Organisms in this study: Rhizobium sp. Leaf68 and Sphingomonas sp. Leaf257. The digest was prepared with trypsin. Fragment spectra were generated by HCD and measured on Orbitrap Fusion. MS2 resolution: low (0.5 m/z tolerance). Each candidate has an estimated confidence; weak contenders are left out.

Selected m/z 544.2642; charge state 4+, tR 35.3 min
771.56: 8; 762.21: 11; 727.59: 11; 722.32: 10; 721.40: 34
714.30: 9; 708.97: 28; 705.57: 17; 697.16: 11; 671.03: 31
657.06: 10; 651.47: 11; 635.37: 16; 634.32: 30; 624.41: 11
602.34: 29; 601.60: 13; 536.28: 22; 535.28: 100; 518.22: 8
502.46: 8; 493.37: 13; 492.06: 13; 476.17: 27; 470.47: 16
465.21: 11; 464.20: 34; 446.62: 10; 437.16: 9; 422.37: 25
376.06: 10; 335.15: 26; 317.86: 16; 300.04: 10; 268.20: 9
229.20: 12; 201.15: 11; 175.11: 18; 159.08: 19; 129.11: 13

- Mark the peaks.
  535.28 (y(4)) | 464.20 (y(3)) | 721.40 (y(6)) | 671.03 (b(12) 2+) | 634.32 (y(5)) | 335.15 (y(2)) | 536.28 (y(4) 13C) | 175.11 (y(1)) | 317.86 (y(5) 2+) | 129.11 (b(2)) | 493.37 (b(5)) | 229.20 (a(3)) | 465.21 (y(3) 13C) | 624.41 (b(6)) | 727.59 (b(13) 2+) | 722.32 (y(6) 13C) | 268.20 (y(4) 2+) | 518.22 (y(4)-NH3)

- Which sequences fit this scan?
  AGKHVMC(cam)EKPMAISVAEC(cam)R - 99%

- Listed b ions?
  b2, b5, b6, b12 and b13.